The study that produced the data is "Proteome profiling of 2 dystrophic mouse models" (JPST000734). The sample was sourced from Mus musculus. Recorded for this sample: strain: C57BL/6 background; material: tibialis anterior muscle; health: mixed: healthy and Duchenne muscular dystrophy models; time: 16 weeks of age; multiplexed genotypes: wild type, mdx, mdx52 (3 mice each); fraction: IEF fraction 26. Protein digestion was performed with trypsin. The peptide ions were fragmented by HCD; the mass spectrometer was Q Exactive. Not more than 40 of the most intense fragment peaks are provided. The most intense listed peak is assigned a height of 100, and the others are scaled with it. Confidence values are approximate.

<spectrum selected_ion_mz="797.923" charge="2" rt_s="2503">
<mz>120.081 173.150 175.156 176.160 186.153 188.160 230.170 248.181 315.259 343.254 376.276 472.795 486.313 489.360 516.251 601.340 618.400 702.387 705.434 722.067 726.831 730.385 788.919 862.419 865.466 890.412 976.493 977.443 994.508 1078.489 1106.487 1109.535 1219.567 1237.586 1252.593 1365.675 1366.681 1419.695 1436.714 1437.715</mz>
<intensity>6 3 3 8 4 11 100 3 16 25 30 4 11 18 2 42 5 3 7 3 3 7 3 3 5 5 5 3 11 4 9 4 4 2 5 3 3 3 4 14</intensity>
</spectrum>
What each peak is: y1 376.276; y2 489.360; y3 618.400; y4 705.434; y5 865.466; y6 994.508; y7 1109.535; y8 1252.593; b1 343.254; b2 486.313; b3 601.340; b4 730.385; b5 890.412; b6 977.443; b7 1106.487; b8 1219.567; y6-H2O 976.493; a1 315.259; a4 702.387; a5 862.419; a7 1078.489; precursor-H2O^2+ 788.919; cleaved tag 230.170
Proposed peptides:
#1 (+229.16)-LE(+14.02)DEC(+57.02)SELK(+229.16) (good)
Intensity explained: 80%
Backbone bonds with an ion: 8 of 8
Observed mass: 1593.831 Da
Order not fixed by the main ion series: none